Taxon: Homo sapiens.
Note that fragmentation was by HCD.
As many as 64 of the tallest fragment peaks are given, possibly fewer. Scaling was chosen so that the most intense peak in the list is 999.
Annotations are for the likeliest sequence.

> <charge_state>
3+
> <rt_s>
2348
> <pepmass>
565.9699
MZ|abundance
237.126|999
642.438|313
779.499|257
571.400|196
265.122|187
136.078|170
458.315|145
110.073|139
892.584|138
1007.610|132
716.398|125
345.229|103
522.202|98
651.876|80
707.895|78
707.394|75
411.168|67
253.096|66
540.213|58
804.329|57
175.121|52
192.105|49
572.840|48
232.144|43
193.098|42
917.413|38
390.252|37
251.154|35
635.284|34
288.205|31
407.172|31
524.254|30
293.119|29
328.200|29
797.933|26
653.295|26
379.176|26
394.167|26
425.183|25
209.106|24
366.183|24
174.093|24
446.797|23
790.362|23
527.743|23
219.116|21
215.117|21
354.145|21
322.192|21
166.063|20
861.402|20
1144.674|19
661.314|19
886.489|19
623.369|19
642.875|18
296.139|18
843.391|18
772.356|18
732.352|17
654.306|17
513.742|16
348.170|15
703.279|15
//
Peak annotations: immonium H = 110.073, immonium Y = 136.078, y1 = 175.121, internal HA = 209.106, y2-NH3 = 215.117, y2 = 232.144, a2 = 237.126, internal IH = 251.154, internal HD = 253.096, b2 = 265.122, internal YE = 293.119, internal GTH = 296.139, internal IHA = 322.192, y3-NH3 = 328.200, y3 = 345.229, internal THD = 354.145, internal HDI = 366.183, y7²⁺ = 390.252, b3 = 394.167, internal GTHD = 411.168, internal EGTH = 425.183, y8²⁺ = 446.797, y4 = 458.315, b9²⁺ = 527.743, y5 = 571.400, y10²⁺ = 572.840, y11²⁺ = 623.369, y6 = 642.438, y12-H2O²⁺ = 642.875, y12²⁺ = 651.876, y13-H2O²⁺ = 707.394, y13-H2O²⁺ iso1 = 707.895, y13²⁺ = 716.398, y7 = 779.499, y14²⁺ = 797.933, b7 = 804.329, y8 = 892.584, b8 = 917.413, y9 = 1007.610, y10 = 1144.674
Sequence: TYEGTHDIHALILGR - 0.99
PTMs: none
Formula: C75H118N22O23
Calculated mass: 1694.8740 Da
Explained intensity: 85%
Protein match: Glutaryl-CoA dehydrogenase, mitochondrial (GCDH, Q92947)
Residues: 412-426
Observed mass: 1694.888 Da